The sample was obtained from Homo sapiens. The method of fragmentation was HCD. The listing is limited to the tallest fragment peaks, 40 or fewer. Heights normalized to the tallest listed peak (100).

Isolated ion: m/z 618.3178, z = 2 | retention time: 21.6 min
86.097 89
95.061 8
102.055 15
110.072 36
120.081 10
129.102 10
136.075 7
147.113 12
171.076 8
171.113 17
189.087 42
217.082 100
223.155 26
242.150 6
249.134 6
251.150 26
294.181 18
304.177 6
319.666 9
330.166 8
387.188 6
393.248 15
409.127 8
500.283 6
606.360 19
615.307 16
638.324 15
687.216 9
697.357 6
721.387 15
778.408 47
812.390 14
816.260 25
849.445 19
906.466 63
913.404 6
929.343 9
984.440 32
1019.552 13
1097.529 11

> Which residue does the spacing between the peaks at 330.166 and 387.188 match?
gap=57.022; residue=glycine (G); residue mass=57.021

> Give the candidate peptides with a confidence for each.
SELGAGN(+0.98)GGVVFK [0.99]

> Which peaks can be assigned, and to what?
86.10 is L/I immonium, 102.06 is E immonium, 120.08 is F immonium, 129.10 is y1-H2O+, 147.11 is y1+, 171.11 is int(LG), 189.09 is a2+, 217.08 is b2+, 242.15 is int(LGA), 294.18 is y2+, 330.17 is b3+, 387.19 is b4+, 393.25 is y3+, 606.36 is y6+, 721.39 is y7+, 778.41 is y8+, 849.45 is y9+, 906.47 is y10+, 1019.55 is y11+

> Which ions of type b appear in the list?
b2, b3 and b4.